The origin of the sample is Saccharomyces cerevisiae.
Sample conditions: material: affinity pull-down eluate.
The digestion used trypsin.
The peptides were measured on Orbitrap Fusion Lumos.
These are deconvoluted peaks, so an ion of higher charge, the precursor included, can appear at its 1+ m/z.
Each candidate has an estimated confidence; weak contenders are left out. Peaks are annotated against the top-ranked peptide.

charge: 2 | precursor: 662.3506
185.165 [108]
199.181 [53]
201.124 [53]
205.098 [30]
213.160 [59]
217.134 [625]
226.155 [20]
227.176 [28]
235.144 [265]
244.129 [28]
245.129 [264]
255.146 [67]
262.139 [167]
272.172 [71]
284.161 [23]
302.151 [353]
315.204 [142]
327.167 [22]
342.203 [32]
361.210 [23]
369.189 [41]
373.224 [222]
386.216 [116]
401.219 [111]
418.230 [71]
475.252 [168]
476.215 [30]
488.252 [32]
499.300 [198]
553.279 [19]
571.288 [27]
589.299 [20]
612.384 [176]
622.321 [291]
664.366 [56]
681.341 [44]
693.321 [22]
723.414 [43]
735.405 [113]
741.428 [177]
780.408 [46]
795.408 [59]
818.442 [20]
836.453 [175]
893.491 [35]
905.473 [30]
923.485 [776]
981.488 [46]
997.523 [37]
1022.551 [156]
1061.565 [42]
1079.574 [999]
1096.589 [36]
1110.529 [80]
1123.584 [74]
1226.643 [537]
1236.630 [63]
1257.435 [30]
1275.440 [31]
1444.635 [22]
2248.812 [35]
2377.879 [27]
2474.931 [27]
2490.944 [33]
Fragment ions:
- 262.139: y_2 +DK
- 361.210: y_3 +V
- 418.230: y_4 +G
- 475.252: y_5 +G
- 622.321: y_6 +F
- 735.405: y_7 +I
- 836.453: y_8 +T
- 923.485: y_9 +S
- 1022.551: y_10 +V
- 1079.574: y_11 +G
- 1226.643: y_12 +F
- 245.129: b_2 +PF
- 302.151: b_3 +G
- 401.219: b_4 +V
- 488.252: b_5 +S
- 589.299: b_6 +T
- 244.129: y_2-H2O
- 818.442: y_8-H2O
- 905.473: y_9-H2O
- 1061.565: y_11-H2O
- 571.288: b_6-H2O
- 217.134: a_2
- 373.224: a_4
- 205.098: internal FG
Best candidate: PFGVSTIFGGVDK (strong, 90%)
Formula: C62H94N14O18 | Precursor error: -0.3 ppm | Order not fixed by the main ion series: D12-K13